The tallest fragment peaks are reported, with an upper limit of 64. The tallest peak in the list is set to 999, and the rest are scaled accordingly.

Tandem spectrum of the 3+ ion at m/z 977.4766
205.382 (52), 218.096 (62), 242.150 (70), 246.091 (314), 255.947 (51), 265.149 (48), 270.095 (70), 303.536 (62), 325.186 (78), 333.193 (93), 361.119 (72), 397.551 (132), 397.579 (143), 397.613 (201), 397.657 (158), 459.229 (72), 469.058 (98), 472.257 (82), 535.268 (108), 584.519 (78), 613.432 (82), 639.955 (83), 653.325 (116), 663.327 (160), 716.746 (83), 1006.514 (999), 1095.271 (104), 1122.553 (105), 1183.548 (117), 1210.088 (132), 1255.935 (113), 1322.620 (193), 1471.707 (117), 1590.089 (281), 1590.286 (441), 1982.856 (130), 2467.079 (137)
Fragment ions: y2 +WK at 333.193, y4 +AM at 535.268, y5 +Q at 663.327, y8 +PFV at 1006.514, y11 +SND at 1322.620, b2 +NM at 246.091, b3 +D at 361.119, b11 at 1183.548, a2 at 218.096, internal PLN at 325.186, internal PFVQ at 472.257, internal PLNDNV at 653.325
Hits:
1) NMDPLNDNVVALLQASNDPFVQAMWK [90%]
Elemental formula: C129H200N34O40S2
Precursor mass error: -0.8 ppm
Explained intensity: 44%
Bonds covered: 8 of 25
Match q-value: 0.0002
Observed mass: 2929.408 Da
Order not shown by the fragments: N1-M2, P4-A11, L12-A15, S16-D18, P19-V21, A23-M24, W25-K26

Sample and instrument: The sample is from Schistosoma mansoni. The sample: material: esophageal fragment; time: adult, 45 days after mouse infection. The digest was prepared with trypsin.